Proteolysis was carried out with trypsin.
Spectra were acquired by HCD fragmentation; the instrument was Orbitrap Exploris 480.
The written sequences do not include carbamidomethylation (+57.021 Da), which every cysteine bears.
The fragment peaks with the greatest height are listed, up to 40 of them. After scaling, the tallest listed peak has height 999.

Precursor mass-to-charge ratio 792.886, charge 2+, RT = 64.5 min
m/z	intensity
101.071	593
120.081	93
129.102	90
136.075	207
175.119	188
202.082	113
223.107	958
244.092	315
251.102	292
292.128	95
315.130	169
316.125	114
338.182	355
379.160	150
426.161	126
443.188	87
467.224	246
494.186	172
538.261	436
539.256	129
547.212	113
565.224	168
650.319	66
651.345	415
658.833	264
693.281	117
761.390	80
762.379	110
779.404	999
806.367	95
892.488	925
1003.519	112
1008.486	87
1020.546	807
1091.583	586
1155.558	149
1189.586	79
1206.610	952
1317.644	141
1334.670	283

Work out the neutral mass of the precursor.
1583.757 Da [(m/z − 1.00728) × 2].

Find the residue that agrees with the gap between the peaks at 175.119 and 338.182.
The two peaks differ by 163.063; this matches tyrosine (Y), residue mass 163.063.

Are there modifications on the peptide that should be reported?
No, none to report.

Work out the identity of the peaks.
175.119 (y1); 338.182 (y2); 467.224 (y3); 538.261 (y4); 651.345 (y5); 779.404 (y6); 892.488 (y7); 1020.546 (y8); 1091.583 (y9); 1206.610 (y10); 1334.670 (y11); 251.102 (b2); 379.160 (b3); 494.186 (b4); 565.224 (b5); 693.281 (b6); 806.367 (b7); 761.390 (y6-H2O); 762.379 (y6-NH3); 1003.519 (y8-NH3); 1189.586 (y10-NH3); 1317.644 (y11-NH3); 658.833 (y11-H2O^2); 547.212 (b5-H2O); 223.107 (a2); 244.092 (int. QD); 292.128 (int. YQ); 315.130 (int. QDA); 443.188 (int. QDAQ); 101.071 (Q immonium); 136.075 (Y immonium)

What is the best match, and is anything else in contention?
SYQDAQIQLAEYR
Assignment confidence: 0.99

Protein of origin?
Putative lipoprotein YiaD (yiaD_1, A0A6N2QWG1, Bacteroides intestinalis), residues 47 to 59; number of other genes with the same peptide: 6.

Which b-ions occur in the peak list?
b2, b3, b4, b5, b6 and b7.

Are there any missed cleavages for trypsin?
No.

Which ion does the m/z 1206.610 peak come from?
The identity of the m/z 1206.610 peak is y10: the last 10 residues (DAQIQLAEYR), charge 1+.